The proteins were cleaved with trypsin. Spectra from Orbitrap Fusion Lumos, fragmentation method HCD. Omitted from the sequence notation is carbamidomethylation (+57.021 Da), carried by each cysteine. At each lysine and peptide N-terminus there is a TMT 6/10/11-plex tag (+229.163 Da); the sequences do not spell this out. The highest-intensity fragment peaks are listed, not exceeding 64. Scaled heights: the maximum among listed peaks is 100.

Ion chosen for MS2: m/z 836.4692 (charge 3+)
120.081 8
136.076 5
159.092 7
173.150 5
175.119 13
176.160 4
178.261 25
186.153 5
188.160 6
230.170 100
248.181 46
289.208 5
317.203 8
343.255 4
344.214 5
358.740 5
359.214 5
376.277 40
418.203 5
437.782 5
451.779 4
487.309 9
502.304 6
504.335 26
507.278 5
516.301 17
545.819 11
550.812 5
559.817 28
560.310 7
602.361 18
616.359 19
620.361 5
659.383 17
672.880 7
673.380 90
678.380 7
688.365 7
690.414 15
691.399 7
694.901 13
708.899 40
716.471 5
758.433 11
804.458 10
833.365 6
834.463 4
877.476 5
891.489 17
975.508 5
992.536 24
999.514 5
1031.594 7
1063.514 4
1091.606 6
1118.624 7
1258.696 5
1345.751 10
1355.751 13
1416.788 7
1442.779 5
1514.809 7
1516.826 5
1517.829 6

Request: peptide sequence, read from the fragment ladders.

At charge 3+, a precursor m/z of 836.4692 gives a neutral mass of 2506.386 Da.

y series, read from the C-terminus, beginning at water plus a proton (19.018):
y1 376.277: +357.259 = K(+229.16)
y2 504.335: +128.058 = Q
y3 690.414: +186.079 = W
y4 804.458: +114.044 = N
y5 891.489: +87.031 = S
y6 992.536: +101.047 = T
y7 1091.606: +99.070 = V
End of the y ladder to MH+: 1415.79 = an open gap

b series, reading in from the N-terminus, initial value a proton (1.007):
b1 359.214: +358.207 = E with the terminal +229.16
b2 716.471: +357.257 = K(+229.16)
b4 1031.594: +315.123 = a gap (could be E + W, in either order)
b5 1118.624: +87.030 = S
b7 1345.751: +227.127 = a gap (could be A + R, or L/I + N, or Q + V, in either order)
b8 1416.788: +71.037 = A

Together the steps give EK<315.123>S<227.127>AVTSNWQK, with each open stretch written as its mass.

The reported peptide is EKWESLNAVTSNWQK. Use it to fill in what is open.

315.123: WE, 315.122 by calculation
227.127: LN, 227.127 by calculation
Whole peptide: calculated 2506.379 Da, measured 2506.386.

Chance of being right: 99%
Annotation:
  159.092 imm. W
  230.170 intact tag
  358.740 b2++
  359.214 b1
  376.277 y1
  451.779 b3++
  487.309 y2-NH3
  504.335 y2
  516.301 b4++
  550.812 b5-H2O++
  559.817 b5++
  616.359 b6++
  673.380 b7++
  690.414 y3
  708.899 b8++
  716.471 b2
  758.433 b9++
  804.458 y4
  891.489 y5
  975.508 y6-NH3
  992.536 y6
  1031.594 b4
  1091.606 y7
  1118.624 b5
  1345.751 b7
  1416.788 b8